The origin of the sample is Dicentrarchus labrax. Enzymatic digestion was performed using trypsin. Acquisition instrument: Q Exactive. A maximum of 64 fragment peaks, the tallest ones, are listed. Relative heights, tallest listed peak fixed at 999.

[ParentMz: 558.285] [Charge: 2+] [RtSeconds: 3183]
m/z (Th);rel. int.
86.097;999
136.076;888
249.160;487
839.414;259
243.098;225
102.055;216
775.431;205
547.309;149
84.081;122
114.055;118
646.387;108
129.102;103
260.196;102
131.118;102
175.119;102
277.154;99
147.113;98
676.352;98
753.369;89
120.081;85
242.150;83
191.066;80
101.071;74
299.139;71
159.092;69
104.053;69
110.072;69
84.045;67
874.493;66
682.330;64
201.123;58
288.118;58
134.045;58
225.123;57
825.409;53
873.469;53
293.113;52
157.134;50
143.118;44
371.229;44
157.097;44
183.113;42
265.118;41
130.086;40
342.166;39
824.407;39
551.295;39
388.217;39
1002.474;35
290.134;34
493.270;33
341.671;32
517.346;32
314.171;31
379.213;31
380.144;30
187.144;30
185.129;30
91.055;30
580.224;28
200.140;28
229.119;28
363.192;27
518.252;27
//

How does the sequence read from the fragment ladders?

Since the precursor at m/z 558.285 has charge 2+, its neutral mass is 1114.555 Da.

The y series goes from the C-terminus, and its starting value is water plus a proton (19.018):
y1 147.113: +128.095 = K
y2 260.196: +113.083 = L/I
y(n) 547.309: +287.113 = perhaps T + W (order unknown)
y(n) 676.352: +129.043 = E
y(n) 839.414: +163.062 = Y
y(n) 1002.474: +163.060 = Y
Whole peptide (MH+) minus the last y ion: 113.09 = L/I

What the steps support is LYYE<287.113>LK; they leave the rest open. Any L could be I.

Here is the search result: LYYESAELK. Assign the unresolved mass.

SAE weighs 287.112, for the gap of 287.113.
Peptide mass: 1114.555 Da (calculated).

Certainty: 99%
Annotation: Imm-E-18 (84.045); Imm-K-17 (84.081); Imm-L/I (86.097); Imm-E (102.055); y1-18 (129.102); y1-17 (130.086); Imm-Y (136.076); y1 (147.113); a2 (249.160); y2 (260.196); YE-28 internal (265.118); b2 (277.154); ESA internal (288.118); YE internal (293.113); AEL internal (314.171); y3-18 (371.229); YES internal (380.144); y5 (547.309); y6 (676.352); y7 (839.414); y8 (1002.474)